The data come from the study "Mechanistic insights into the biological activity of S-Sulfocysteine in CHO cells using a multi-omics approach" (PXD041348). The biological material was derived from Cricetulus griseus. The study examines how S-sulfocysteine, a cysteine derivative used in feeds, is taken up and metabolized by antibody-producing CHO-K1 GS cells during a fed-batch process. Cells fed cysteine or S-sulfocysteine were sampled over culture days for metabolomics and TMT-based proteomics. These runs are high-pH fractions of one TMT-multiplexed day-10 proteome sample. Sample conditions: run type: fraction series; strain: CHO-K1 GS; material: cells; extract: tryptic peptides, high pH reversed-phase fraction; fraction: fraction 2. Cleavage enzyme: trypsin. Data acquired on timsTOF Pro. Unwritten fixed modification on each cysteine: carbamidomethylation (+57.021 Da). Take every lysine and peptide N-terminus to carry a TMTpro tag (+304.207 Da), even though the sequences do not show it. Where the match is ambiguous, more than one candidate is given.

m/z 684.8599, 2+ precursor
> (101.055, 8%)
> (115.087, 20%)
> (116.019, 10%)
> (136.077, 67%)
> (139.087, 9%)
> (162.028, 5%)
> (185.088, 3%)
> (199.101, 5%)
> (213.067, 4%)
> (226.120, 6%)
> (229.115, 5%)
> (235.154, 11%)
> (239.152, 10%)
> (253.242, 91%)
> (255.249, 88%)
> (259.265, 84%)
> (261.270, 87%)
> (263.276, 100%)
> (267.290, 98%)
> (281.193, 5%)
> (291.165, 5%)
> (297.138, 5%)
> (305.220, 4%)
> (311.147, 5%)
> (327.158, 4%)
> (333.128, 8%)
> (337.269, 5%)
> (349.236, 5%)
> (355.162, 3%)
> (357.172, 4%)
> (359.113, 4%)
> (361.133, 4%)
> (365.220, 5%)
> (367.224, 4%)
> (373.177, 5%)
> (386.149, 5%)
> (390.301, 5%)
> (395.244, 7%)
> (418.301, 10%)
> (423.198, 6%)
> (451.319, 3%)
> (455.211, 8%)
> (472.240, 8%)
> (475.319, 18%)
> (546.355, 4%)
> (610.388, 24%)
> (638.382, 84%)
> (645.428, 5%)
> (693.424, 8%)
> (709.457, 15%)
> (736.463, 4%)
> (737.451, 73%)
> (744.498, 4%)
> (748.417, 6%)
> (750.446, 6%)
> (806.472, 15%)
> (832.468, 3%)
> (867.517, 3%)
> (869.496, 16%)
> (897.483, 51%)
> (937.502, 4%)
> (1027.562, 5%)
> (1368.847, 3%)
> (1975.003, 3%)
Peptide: LGYVCPQEV
Probability: 98%
Mods: only the fixed ones | Formula: C55[13C]7H98N12[15N]2O18S | Calculated mass: 1367.7080 Da | Matched intensity: 32% | Bond coverage: 5 of 8 | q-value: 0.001 | Termini: one end was not made by the enzyme
Peak identities: b3 = 638.38, b4 = 737.45, immonium Y = 136.08, b5 = 897.48, a3 = 610.39, b2 = 475.32, a4 = 709.46, b1 = 418.30, y4 = 472.24, y4-NH3 = 455.21, int(CPQ) = 386.15, a1 = 390.30, y2-H2O = 229.12, int(PQE) = 355.16